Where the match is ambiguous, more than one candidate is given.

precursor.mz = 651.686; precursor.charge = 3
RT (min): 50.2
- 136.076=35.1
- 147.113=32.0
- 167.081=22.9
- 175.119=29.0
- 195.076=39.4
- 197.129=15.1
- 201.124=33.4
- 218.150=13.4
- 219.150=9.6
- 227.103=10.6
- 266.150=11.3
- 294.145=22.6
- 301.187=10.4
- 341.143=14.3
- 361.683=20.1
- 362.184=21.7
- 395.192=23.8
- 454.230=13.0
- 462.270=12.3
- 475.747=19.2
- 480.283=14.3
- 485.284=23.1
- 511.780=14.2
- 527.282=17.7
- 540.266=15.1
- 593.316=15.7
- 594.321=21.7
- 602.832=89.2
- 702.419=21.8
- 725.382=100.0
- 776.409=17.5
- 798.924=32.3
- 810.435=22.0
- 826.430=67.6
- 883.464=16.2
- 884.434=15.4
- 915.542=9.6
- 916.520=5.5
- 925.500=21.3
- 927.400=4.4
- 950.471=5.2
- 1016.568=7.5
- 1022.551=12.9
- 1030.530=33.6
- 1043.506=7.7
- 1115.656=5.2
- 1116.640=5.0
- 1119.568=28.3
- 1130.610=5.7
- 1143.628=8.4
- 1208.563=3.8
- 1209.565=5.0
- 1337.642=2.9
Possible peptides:
  DLKPENLLFDENHKLK (prob. 0.90)
Share of listed intensity explained: 23% | Bonds covered: 6 of 15 | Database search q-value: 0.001 | From protein: Maternal embryonic leucine zipper kinase (Melk, Q61846) | Taxon: Mus musculus | Precursor neutral mass: 1952.036 Da
Peak assignments: 147.113 [y1] | 201.124 [a2] | 341.143 [internal PEN] | 454.230 [internal PENL] | 462.270 [b8++] | 527.282 [b9-NH3++] | 593.316 [b10++] | 798.924 [y13++] | 810.435 [b7] | 883.464 [y7] | 1030.530 [y8] | 1143.628 [y9]

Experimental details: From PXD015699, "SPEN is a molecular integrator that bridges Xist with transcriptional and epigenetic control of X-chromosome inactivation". The biological material was derived from Mus musculus. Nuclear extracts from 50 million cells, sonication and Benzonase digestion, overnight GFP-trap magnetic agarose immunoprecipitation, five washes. Sample conditions: material: nuclear extract; extract: GFP-trap immunoprecipitate. Peptides were generated by digestion with trypsin. Setup: Q Exactive HF-X, HCD.